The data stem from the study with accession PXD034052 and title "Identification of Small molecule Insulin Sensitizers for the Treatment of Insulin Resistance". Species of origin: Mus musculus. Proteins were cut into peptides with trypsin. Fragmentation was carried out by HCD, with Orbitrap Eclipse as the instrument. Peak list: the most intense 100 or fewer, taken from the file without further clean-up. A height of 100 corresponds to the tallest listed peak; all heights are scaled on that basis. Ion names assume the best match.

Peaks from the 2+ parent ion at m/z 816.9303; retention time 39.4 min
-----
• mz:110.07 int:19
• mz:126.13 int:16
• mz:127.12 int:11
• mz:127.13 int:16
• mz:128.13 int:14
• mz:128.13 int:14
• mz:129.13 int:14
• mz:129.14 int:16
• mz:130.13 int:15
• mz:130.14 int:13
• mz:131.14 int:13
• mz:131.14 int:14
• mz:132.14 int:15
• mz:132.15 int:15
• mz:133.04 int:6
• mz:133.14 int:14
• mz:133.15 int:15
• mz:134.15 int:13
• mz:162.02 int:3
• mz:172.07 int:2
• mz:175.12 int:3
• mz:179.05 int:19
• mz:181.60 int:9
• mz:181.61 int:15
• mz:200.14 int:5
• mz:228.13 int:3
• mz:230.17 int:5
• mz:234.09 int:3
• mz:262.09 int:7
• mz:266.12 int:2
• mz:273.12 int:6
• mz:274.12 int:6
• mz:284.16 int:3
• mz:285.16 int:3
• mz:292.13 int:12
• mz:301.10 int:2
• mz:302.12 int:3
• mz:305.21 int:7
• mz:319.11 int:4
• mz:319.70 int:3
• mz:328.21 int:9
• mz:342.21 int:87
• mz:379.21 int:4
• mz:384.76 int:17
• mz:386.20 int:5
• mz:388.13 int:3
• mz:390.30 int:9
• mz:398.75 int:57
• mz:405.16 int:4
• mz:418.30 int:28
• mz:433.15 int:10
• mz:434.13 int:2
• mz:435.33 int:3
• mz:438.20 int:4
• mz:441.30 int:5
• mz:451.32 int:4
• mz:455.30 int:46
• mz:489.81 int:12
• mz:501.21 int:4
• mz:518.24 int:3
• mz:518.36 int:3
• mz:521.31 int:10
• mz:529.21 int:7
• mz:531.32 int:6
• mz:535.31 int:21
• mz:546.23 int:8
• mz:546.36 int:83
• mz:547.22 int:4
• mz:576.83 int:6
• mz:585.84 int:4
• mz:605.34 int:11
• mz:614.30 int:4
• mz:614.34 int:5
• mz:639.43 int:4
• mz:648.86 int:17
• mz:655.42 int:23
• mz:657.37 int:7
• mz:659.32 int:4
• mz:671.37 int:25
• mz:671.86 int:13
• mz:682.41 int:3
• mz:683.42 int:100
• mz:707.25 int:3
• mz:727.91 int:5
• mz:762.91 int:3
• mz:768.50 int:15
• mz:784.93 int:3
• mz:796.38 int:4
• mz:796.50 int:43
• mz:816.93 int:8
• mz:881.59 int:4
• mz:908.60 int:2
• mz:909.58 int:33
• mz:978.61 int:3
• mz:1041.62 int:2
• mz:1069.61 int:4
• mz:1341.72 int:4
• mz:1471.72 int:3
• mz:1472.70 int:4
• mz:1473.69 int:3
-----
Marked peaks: y1 +C(cam) = 179.05; y2 +L = 292.13; b1 +(tmtpro)-I = 418.30; b2 +Q = 546.36; b3 +H = 683.42; b4 +I = 796.50; b5 +L = 909.58; b5^2 = 455.30; b6 +C(cam) = 1069.61; b6^2 = 535.31; b7^2 +T = 585.84; b8^2 +G = 614.34; b9 +N = 1341.72; b9^2 = 671.37; b10^2 +L = 727.91; y2-H2O = 274.12; y5-H2O = 546.23; y5-NH3 = 547.22; y6-NH3 = 707.25; b7-H2O^2 = 576.83; b8-H2O^2 = 605.34; a1 = 390.30; a2 = 518.36; a3 = 655.42; a4 = 768.50; a5 = 881.59; a6 = 1041.62; prec^2 = 816.93; int GN = 172.07; int NL-CO = 200.14; int NL = 228.13; int C(cam)T-CO = 234.09; int C(cam)T = 262.09; int QH = 266.12; int TGN = 273.12; int GNL = 285.16; int C(cam)TG-H2O = 301.10; int C(cam)TG = 319.11; int QHI = 379.21; int TGNL = 386.20; int C(cam)TGN = 433.15; immonium H = 110.07; immonium C(cam) = 133.04; tag ion = 305.21; reporter ion = 126.13; reporter ion = 127.12; reporter ion = 127.13; reporter ion = 128.13; reporter ion = 128.13; reporter ion = 129.13; reporter ion = 129.14; reporter ion = 130.13; reporter ion = 130.14; reporter ion = 131.14; reporter ion = 131.14; reporter ion = 132.14; reporter ion = 132.15; reporter ion = 133.14; reporter ion = 133.15; reporter ion = 134.15
Match: (tmtpro)-IQHILC(cam)TGNLC(cam)
P(correct): 99%
Calculated monoisotopic mass: 1631.8448 Da
Error: +0.7 ppm
Share of listed intensity explained: 70%
Source protein: Vacuolar protein sorting-associated protein 29 (Vps29, Q9QZ88)
Taxon: Mus musculus
Measured neutral mass: 1631.846 Da
Specificity: one end was not made by the enzyme